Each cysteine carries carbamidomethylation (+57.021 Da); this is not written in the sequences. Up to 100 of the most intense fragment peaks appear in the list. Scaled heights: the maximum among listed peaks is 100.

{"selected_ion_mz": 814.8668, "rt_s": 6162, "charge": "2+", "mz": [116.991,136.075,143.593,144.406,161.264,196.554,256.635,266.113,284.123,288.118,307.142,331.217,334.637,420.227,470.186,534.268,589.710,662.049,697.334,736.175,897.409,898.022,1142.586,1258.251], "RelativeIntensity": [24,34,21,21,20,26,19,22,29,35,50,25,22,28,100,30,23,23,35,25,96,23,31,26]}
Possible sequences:
- [Gln->pyro-Glu]-QATADYVAEYNLCK (high, 99%)
Mods: cyclisation to pyroglutamate on the N-terminus; Elemental formula: C71H105N17O25S; Theoretical neutral mass: 1627.7188 Da; Intensity explained: 58%; Bonds covered: 7 of 13; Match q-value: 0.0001; Protein: Complement component C9 (c9, A0A671XHX8); Observed mass: 1627.719 Da; Residues whose order the peaks leave open: Q1-T3, A4-D5, Y6-V7, A8-E9, C13-K14
Fragment ions: 136.075 = imm(Y), 266.113 = b3-H2O, 284.123 = b3, 288.118 = int. TAD, 307.142 = y2, 420.227 = y3, 470.186 = b5, 534.268 = y4, 697.334 = y5, 897.409 = y7

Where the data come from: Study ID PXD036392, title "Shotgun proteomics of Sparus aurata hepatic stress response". Sample: Sparus aurata. Enzyme: trypsin. Source instrument: Q Exactive.